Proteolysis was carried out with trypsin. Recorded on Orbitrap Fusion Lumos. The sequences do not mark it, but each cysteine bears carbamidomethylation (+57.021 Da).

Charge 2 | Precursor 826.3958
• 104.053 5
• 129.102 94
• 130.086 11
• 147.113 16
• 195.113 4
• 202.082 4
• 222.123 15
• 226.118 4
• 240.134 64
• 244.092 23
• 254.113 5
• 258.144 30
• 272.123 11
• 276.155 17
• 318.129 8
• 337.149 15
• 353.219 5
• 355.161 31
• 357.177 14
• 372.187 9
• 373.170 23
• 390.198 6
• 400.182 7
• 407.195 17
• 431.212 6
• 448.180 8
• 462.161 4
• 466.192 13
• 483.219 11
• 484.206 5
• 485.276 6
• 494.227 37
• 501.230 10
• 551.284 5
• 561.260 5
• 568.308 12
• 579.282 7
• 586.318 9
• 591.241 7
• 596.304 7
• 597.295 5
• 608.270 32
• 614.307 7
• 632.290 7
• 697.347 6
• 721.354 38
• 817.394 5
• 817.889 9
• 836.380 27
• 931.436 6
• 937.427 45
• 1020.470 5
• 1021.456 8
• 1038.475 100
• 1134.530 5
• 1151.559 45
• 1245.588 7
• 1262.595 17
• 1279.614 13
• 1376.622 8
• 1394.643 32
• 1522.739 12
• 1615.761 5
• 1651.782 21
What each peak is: 147.113 [y1], 276.155 [y2], 407.195 [y3], 494.227 [y4], 608.270 [y5], 721.354 [y6], 836.380 [y7], 937.427 [y8], 1038.475 [y9], 1151.559 [y10], 1279.614 [y11], 1394.643 [y12], 1522.739 [y13], 258.144 [b2], 373.170 [b3], 501.230 [b4], 614.307 [b5], 931.436 [b8], 1245.588 [b11], 1376.622 [b12], 129.102 [y1-H2O], 130.086 [y1-NH3], 591.241 [y5-NH3], 1020.470 [y9-H2O], 1021.456 [y9-NH3], 1134.530 [y10-NH3], 1262.595 [y11-NH3], 240.134 [b2-H2O], 355.161 [b3-H2O], 483.219 [b4-H2O], 484.206 [b4-NH3], 596.304 [b5-H2O], 697.347 [b6-H2O], 586.318 [a5], 817.394 [parent-H2O(2+)], 1651.782 [parent], 202.082 [int NS], 244.092 [int DQ], 318.129 [int TTD], 357.177 [int DQL], 372.187 [int KDQ], 431.212 [int LTTD], 462.161 [int NSME], 104.053 [immonium M], 817.889 [parent-H2O(2+) iso1]
Putative IDs:
- EKDQLTTDLNSMEK (0.99)
Formula: C67H114N18O28S
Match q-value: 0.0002
Observed mass: 1650.777 Da
Stretches of unproven order: none